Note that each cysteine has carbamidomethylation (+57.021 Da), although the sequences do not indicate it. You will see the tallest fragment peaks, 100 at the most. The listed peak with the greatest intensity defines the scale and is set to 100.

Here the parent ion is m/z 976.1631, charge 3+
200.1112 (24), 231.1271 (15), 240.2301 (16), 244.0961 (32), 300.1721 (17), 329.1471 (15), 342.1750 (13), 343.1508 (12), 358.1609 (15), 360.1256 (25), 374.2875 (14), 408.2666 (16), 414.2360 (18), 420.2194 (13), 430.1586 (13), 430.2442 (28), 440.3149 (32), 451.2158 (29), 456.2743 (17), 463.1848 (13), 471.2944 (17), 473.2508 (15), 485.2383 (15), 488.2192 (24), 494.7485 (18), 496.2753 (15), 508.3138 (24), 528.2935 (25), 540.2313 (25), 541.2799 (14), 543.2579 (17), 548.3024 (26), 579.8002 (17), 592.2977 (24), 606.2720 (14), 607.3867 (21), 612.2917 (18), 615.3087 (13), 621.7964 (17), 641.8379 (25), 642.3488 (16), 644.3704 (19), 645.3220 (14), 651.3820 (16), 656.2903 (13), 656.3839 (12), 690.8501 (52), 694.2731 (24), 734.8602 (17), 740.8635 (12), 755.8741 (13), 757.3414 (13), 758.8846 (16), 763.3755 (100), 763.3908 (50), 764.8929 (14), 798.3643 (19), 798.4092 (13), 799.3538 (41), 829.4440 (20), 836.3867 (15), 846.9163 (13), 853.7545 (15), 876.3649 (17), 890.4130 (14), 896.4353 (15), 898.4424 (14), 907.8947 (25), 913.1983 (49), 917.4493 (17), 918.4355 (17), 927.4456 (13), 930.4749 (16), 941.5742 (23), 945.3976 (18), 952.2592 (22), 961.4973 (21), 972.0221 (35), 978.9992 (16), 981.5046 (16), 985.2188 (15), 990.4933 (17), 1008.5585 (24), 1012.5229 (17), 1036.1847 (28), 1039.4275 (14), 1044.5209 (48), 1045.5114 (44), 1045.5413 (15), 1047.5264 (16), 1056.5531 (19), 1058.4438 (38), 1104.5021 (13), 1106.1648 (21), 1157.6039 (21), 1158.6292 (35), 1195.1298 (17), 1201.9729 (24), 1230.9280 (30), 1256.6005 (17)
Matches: {"IQLINNMLDQVNEMIIGGGM[+15.9949]AFTFLK": "uncertain"}
Observed mass: 2925.467 Da
Fragment ions: 508.3138 [y4], 930.4749 [y8], 1044.5209 [y10], 1157.6039 [y11], 485.2383 [y9-H2O 2+]

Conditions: Peptides were produced with trypsin as the protease. Note that the instrument was timsTOF Pro.